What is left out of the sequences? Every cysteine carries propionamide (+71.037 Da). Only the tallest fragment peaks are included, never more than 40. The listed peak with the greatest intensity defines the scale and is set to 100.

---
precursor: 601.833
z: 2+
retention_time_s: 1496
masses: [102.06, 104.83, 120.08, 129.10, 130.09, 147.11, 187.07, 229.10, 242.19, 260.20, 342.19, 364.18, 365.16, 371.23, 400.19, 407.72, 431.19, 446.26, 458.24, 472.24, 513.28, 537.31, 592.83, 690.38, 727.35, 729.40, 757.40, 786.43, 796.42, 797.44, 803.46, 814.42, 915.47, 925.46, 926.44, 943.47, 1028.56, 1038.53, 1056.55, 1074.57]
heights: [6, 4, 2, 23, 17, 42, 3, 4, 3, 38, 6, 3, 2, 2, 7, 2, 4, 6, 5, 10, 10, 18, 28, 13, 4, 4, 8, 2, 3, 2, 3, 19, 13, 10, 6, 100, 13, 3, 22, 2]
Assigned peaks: y1 +K 147.11, y2 +I 260.20, y4 +GE 446.26, y6 +PF 690.38, y7 +L 803.46, y9++ +NR 537.31, b3 +ENR 400.19, b4 +L 513.28, b6 +PF 757.40, b7 +G 814.42, b7++ 407.72, b8 +E 943.47, b8++ 472.24, b9 +I 1056.55, y1-H2O 129.10, y1-NH3 130.09, y2-H2O 242.19, y3-H2O 371.23, b7-H2O 796.42, b8-H2O 925.46, b8-NH3 926.44, b9-H2O 1038.53, a1 102.06, a6 729.40, a7 786.43, a8 915.47, a9 1028.56, p-H2O++ 592.83, internal GE 187.07, internal PFGE 431.19, imm F 120.08
Best hit: ENRLPFGEIK (confident)
Calculated monoisotopic mass: 1201.6455 Da
Backbone bonds with an ion: 7 of 9
From protein: Glycine--tRNA ligase beta subunit (glyS, A0A1M6A5V4)
Protein positions: 37-46
Order not shown by the fragments: N2-R3, P5-F6

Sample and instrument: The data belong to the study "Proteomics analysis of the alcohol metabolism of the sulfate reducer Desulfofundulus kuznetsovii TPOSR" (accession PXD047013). The sample analysed here came from Desulfofundulus sp. TPOSR. Recorded for this sample: strain: TPOSR (DSM 110707); genome: GCF_011393055.1; material: cells; treatment: lactate (20 mM) as electron donor; time: mid-exponential phase. Proteins were digested with trypsin. Instrument: Orbitrap Exploris 480; fragmentation: HCD.